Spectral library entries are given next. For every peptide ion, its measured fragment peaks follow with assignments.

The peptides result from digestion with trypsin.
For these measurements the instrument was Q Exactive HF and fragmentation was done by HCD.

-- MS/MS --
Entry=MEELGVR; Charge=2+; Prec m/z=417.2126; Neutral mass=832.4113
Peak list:
102.055/2 <imm. E>,
104.053/48 <imm. M>,
120.081/12,
129.103/16,
130.065/5,
130.086/8,
131.082/3,
136.076/4,
145.061/3,
147.113/11,
158.092/3 <y1-NH3>,
159.078/4,
159.091/24,
170.062/4,
173.056/3,
173.128/3,
175.119/32 <y1>,
186.124/2,
187.086/2,
188.074/24,
199.072/2,
201.122/2,
208.922/10,
208.947/14,
215.139/5,
221.103/8,
232.141/3,
233.096/58 <a2>,
241.082/2 <int. EE-H2O>,
244.064/2,
249.098/22,
257.161/8 <y2-NH3>,
258.144/9,
259.093/4 <int. EE>,
261.090/32 <b2>,
274.186/2 <y2>,
275.170/4,
296.117/2,
302.094/13,
313.131/5,
314.181/3 <y3-NH3>,
322.670/2,
331.209/34 <y3>,
345.224/5,
359.242/3,
361.662/3,
362.181/4,
385.256/4,
390.132/11 <b3>,
421.231/2,
444.292/36 <y4>,
472.326/10,
475.288/21,
476.283/5,
555.325/10 <y5-H2O>,
556.313/3 <y5-NH3>,
573.336/100 <y5>,
585.409/5,
592.275/3,
684.372/10 <y6-H2O>,
685.363/2,
702.377/72 <y6>,
762.340/14,
791.314/2
Estimated confidence: 0.99

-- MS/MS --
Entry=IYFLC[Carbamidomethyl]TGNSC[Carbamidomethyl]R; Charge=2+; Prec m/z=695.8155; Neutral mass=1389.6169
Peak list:
101.071/32,
120.081/35 <imm. F>,
133.043/5 <imm. C(cam)>,
136.076/51 <imm. Y>,
157.134/35,
171.113/4,
175.119/15 <y1>,
185.092/5,
185.129/25,
199.180/3,
207.112/4,
212.103/9,
230.113/12,
233.164/20 <int. FL-CO>,
242.150/5,
249.159/93 <a2>,
249.206/4,
261.160/13 <int. FL>,
270.144/4,
277.155/100 <b2>,
278.155/4,
283.145/11 <int. YF-CO>,
301.113/3,
302.068/8,
302.111/10,
311.138/14 <int. YF>,
313.186/19,
335.148/5 <y2>,
371.154/5,
375.237/10,
379.204/4,
414.241/3,
421.191/3 <int. FLC[Carbamidomethyl]>,
422.186/3 <y3>,
424.222/53 <b3>,
427.666/10 <y7++>,
476.283/14,
497.271/5,
536.223/6 <y4>,
537.308/4 <b4>,
557.745/4 <y9++>,
575.350/18,
585.318/5,
593.246/27 <y5>,
593.822/6,
594.328/18,
614.288/4,
620.856/10,
653.859/13,
659.862/4,
668.861/5,
677.375/4,
704.393/24,
817.474/13,
854.323/100 <y7>,
874.499/45,
967.410/61 <y8>,
975.547/32,
1076.596/36,
1077.599/39,
1114.477/76 <y9>,
1187.629/6,
1205.659/9,
1277.536/10 <y10>
Estimated confidence: 0.99